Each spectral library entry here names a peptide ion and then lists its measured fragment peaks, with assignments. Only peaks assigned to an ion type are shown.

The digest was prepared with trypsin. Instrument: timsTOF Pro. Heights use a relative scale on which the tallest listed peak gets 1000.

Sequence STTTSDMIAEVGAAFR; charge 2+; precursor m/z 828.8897
-----
322.179=86 [y2]
373.166=166 [b4-H2O]
393.219=321 [y3]
460.195=156 [b5-H2O]
464.252=121 [y4]
521.276=335 [y5]
575.228=121 [b6-H2O]
734.847=118 [y14^2]
749.384=212 [y7]
802.411=92 [y8-H2O]
820.421=1000 [y8]
890.384=148 [b9-H2O]
933.505=181 [y9]
1064.543=90 [y10]
1179.565=123 [y11]
1266.603=115 [y12]
-----
P(correct): 0.99